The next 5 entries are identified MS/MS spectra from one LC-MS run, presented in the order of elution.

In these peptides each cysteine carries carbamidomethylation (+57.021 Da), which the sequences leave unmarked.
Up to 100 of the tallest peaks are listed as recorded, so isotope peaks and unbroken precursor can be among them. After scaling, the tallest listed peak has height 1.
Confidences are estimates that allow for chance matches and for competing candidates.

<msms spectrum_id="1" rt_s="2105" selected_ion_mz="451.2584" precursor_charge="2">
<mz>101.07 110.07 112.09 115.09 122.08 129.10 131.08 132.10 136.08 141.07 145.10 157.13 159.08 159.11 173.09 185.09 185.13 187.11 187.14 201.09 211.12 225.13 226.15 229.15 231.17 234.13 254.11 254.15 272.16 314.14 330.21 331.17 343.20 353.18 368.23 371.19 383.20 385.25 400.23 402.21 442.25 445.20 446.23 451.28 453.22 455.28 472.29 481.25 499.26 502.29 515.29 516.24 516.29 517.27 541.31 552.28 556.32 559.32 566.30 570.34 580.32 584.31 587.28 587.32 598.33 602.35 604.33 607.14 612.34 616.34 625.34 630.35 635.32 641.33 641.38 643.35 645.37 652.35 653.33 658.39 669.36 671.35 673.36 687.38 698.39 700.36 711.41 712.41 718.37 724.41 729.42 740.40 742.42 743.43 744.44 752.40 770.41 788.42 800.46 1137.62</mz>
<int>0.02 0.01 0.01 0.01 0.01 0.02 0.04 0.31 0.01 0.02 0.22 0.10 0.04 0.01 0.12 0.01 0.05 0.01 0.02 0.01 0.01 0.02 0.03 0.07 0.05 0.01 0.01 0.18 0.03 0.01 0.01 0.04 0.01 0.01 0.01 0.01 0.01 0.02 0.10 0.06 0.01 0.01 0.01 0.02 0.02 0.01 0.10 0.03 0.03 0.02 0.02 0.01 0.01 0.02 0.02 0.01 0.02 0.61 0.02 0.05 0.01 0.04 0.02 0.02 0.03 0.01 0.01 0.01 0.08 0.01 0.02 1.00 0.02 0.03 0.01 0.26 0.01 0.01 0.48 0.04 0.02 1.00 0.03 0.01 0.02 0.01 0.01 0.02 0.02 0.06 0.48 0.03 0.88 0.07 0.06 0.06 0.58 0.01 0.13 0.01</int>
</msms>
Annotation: 132.10 [y1]; 231.17 [y2]; 502.29 [y5]; 658.39 [y6]; 729.42 [y7]; 800.46 [y8]; 173.09 [b2]; 400.23 [b4]; 584.31 [b6]; 671.35 [b7]; 770.41 [b8]; 711.41 [y7-18]; 383.20 [b4-17]; 566.30 [b6-18]; 653.33 [b7-18]; 752.40 [b8-18]; 145.10 [a2]; 556.32 [a6]; 643.35 [a7]; 742.42 [a8]; 442.25 [precursor-18(2+)]; 159.11 [int SV-28]; 185.09 [int PS]; 187.11 [int SV]; 371.19 [int PSSV]; 112.09 [R-17 immonium]; 743.43 [a8 isotope]
Assignment: TAARPSSVL (0.99)
Precursor mass error: -0.7 ppm | Stretches of unproven order: P5-S6

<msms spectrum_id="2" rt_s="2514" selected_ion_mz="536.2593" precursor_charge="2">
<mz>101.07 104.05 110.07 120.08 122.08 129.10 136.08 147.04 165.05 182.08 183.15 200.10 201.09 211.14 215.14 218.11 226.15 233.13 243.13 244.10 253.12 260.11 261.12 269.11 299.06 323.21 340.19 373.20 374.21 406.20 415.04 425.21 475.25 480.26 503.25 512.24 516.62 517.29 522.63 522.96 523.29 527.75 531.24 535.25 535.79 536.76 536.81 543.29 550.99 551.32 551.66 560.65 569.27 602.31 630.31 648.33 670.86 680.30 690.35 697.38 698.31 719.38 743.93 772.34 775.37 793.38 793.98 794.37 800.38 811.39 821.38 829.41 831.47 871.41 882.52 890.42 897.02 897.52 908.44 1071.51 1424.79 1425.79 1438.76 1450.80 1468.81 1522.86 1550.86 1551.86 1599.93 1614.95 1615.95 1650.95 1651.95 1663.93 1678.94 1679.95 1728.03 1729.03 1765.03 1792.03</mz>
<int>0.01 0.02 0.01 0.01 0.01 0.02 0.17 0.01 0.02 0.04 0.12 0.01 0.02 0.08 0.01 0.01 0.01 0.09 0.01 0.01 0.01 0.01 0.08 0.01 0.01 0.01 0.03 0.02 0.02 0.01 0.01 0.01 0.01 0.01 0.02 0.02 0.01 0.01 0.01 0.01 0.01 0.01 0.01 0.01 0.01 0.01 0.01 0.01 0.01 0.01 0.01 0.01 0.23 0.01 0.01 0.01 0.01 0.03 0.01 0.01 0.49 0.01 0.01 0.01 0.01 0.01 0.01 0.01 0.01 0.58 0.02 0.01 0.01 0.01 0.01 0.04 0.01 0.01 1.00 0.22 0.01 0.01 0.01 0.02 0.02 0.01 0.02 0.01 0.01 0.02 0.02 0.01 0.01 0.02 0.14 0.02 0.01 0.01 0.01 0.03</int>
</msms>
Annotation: 182.08 [y1]; 269.11 [y2]; 425.21 [y3]; 512.24 [y4]; 569.27 [y5]; 698.31 [y6]; 811.39 [y7]; 406.20 [y7(2+)]; 908.44 [y8]; 261.12 [b2]; 503.25 [b4]; 680.30 [y6-18]; 793.38 [y7-18]; 794.37 [y7-17]; 233.13 [a2]; 475.25 [a4]; 527.75 [precursor-17(2+)]; 1071.51 [precursor]; 183.15 [int PL-28]; 211.14 [int PL]; 215.14 [int LE-28]; 243.13 [int LE]; 340.19 [int PLE]; 136.08 [Y immonium]
Assignment: YPLEGSRSY (0.99)
Precursor mass error: +0.7 ppm | Stretches of unproven order: none

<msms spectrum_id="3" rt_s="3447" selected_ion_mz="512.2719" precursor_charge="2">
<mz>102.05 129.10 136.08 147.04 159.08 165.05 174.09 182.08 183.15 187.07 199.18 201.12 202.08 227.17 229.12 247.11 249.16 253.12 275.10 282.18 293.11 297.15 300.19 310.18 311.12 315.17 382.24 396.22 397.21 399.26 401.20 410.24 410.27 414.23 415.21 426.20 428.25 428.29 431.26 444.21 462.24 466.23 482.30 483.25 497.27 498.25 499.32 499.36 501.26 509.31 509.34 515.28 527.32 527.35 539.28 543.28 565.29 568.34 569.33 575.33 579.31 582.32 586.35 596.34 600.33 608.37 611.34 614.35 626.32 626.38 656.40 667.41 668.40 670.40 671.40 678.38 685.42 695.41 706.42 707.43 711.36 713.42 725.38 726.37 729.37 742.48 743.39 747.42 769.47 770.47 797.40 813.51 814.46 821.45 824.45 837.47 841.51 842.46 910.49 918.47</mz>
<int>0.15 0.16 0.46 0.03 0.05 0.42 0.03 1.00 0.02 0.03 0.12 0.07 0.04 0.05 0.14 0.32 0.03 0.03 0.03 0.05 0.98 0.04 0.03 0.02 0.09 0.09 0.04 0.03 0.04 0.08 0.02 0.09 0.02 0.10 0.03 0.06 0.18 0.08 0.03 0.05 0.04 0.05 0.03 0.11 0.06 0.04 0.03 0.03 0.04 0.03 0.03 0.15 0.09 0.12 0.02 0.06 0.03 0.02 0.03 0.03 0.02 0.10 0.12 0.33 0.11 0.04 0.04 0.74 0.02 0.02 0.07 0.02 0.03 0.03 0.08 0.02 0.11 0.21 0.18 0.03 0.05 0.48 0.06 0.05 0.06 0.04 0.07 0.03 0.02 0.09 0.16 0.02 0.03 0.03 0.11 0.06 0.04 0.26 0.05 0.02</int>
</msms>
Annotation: 182.08 [y1]; 311.12 [y2]; 837.47 [y7]; 187.07 [b2]; 315.17 [b3]; 428.25 [b4]; 515.28 [b5]; 614.35 [b6]; 713.42 [b7]; 842.46 [b8]; 293.11 [y2-18]; 297.15 [b3-18]; 410.24 [b4-18]; 497.27 [b5-18]; 498.25 [b5-17]; 596.34 [b6-18]; 695.41 [b7-18]; 824.45 [b8-18]; 159.08 [a2]; 586.35 [a6]; 685.42 [a7]; 201.12 [int LS]; 229.12 [int VE]; 282.18 [int LSV-18]; 300.19 [int LSV]; 399.26 [int LSVV]; 428.29 [int KLSV]; 102.05 [E immonium]; 136.08 [Y immonium]
Assignment: DAKLSVVEY (0.99)
Precursor mass error: +0.8 ppm | Stretches of unproven order: D1-A2

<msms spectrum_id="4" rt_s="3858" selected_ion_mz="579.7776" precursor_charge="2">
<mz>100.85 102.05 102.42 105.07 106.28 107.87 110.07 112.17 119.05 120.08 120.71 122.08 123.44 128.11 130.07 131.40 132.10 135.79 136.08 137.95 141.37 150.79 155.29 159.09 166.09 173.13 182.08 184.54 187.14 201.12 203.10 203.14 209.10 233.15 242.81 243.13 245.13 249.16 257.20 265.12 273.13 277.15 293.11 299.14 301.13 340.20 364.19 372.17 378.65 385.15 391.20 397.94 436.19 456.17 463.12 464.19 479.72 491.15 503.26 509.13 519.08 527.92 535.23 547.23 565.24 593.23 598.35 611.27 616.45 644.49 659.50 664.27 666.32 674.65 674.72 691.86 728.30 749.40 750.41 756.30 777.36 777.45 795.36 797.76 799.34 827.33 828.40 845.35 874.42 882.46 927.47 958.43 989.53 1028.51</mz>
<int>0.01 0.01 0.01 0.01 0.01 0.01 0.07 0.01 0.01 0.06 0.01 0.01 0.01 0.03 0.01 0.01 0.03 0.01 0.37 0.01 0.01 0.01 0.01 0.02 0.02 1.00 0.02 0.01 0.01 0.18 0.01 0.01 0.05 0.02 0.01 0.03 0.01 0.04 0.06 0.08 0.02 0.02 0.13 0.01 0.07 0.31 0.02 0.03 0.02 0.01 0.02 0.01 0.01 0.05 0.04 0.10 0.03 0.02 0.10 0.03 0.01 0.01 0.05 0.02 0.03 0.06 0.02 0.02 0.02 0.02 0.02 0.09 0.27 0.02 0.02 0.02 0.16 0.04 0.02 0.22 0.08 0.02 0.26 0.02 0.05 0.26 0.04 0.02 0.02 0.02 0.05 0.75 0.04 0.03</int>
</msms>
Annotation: 132.10 [y1]; 203.14 [y2]; 340.20 [y3]; 503.26 [y4]; 666.32 [y5]; 795.36 [y6]; 958.43 [y7]; 479.72 [y7(2+)]; 201.12 [b2]; 364.19 [b3]; 777.36 [y6-18]; 173.13 [a2]; 209.10 [int HA]; 249.16 [int IY-28]; 265.12 [int YE-28]; 273.13 [int YH-28]; 277.15 [int IY]; 293.11 [int YE]; 301.13 [int YH]; 372.17 [int YHA]; 456.17 [int YEY]; 464.19 [int YYH]; 535.23 [int YYHA]; 593.23 [int EYYH]; 102.05 [E immonium]; 110.07 [H immonium]; 136.08 [Y immonium]
Assignment: SIYEYYHAL (0.99)
Precursor mass error: +1.1 ppm | Stretches of unproven order: S1-I2

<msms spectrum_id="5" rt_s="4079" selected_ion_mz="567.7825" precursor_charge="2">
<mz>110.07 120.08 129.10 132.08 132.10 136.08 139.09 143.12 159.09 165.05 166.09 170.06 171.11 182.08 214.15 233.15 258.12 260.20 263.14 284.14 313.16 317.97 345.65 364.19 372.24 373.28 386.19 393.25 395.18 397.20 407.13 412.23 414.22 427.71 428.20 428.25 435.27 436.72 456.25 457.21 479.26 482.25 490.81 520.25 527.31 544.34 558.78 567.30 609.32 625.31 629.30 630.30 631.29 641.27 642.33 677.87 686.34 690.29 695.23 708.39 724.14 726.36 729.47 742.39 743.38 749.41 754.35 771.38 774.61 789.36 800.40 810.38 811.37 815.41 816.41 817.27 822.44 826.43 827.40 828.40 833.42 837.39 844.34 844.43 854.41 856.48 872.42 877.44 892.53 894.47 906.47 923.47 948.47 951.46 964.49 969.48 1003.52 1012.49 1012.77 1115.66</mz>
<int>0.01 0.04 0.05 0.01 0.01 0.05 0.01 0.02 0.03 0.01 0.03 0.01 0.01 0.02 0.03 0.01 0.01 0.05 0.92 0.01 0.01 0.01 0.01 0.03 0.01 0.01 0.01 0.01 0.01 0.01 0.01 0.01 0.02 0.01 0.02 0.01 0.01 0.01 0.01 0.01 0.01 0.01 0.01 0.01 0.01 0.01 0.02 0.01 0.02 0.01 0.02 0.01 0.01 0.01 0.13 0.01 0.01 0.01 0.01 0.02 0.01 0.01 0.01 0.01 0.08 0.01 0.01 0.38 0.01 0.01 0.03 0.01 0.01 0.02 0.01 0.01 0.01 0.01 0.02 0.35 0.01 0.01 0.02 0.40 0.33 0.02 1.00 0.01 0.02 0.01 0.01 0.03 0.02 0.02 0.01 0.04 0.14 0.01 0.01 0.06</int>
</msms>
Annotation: 166.09 [y1]; 263.14 [y2]; 364.19 [y3]; 877.44 [y7]; 948.47 [y8]; 258.12 [b2]; 414.22 [b3]; 642.33 [b5]; 771.38 [b6]; 386.19 [b6(2+)]; 872.42 [b7]; 436.72 [b7(2+)]; 969.48 [b8]; 397.20 [b3-17]; 625.31 [b5-17]; 313.16 [b5-17(2+)]; 754.35 [b6-17]; 854.41 [b7-18]; 427.71 [b7-18(2+)]; 428.20 [b7-17(2+)]; 951.46 [b8-18]; 743.38 [a6]; 844.43 [a7]; 558.78 [precursor-18(2+)]; 456.25 [int ARLD]; 120.08 [F immonium]; 159.09 [W immonium]
Assignment: WARLDETPF (0.99)
Precursor mass error: -0.1 ppm | Stretches of unproven order: L4-D5

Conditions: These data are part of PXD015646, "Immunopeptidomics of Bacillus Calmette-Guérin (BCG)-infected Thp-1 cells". The study looks for mycobacterial peptides presented by HLA molecules on THP-1 macrophages infected with BCG, to find new tuberculosis vaccine antigens. HLA class I (W6/32) peptides were eluted from infected cells under several conditions (live or heat-killed BCG, with or without IFN-gamma plus anti-IL10, harvested at 1 or 7 days). Each sample was split into two HPLC fraction pools. Was there a digestion step? No, the peptides were measured without protease treatment. Mass spectrometer: Orbitrap Fusion Lumos.